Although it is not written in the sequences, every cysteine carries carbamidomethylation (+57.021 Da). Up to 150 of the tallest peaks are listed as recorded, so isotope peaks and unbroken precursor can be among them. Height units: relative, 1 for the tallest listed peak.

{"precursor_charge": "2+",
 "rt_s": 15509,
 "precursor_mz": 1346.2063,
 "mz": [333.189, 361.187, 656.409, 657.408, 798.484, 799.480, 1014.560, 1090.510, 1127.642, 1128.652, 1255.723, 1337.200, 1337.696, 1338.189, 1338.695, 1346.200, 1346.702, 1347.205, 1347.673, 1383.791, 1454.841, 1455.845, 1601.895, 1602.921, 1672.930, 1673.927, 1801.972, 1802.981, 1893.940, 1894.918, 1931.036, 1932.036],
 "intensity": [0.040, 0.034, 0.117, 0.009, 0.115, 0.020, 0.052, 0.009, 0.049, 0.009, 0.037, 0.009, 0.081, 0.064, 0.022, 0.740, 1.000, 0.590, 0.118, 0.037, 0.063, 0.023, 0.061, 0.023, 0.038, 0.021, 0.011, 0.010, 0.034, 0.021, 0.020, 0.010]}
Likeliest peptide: NFVAESLEEAFAQKLTDAAPLIASR
Estimated confidence: 50%
Other possibilities: NFVAESIEEAFAQKLTDAAPLIASR (confidence 50%)
Fragment matches under the best match: y3 (333.189), y6 (656.409), y8 (798.484), y10 (1014.560), y11 (1127.642), y12 (1255.723), y13 (1383.791), y14 (1454.841), y15 (1601.895), y16 (1672.930), y17 (1801.972), y18 (1931.036), b3 (361.187), b10 (1090.510), b17 (1893.940), parent-H2O++ (1337.200), parent-NH3++ (1337.696), parent++ (1346.200), y6 M+1 (657.408), y11 M+1 (1128.652), parent-NH3++ M+1 (1338.189), parent-NH3++ M+2 (1338.695), parent++ M+1 (1346.702), parent++ M+2 (1347.205), y14 M+1 (1455.845), y16 M+1 (1673.927), y17 M+1 (1802.981), y18 M+1 (1932.036)

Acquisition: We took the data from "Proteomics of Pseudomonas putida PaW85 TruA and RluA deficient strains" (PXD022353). The sample was taken from Pseudomonas putida KT2440. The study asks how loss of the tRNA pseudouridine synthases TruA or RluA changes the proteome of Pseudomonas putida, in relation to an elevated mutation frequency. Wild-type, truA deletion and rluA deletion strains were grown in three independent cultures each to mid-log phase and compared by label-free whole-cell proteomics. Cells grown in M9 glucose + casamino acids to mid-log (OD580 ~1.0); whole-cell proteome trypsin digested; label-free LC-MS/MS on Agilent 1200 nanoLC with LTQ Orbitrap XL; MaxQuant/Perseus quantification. Cleaved with trypsin. Data were collected on LTQ Orbitrap XL.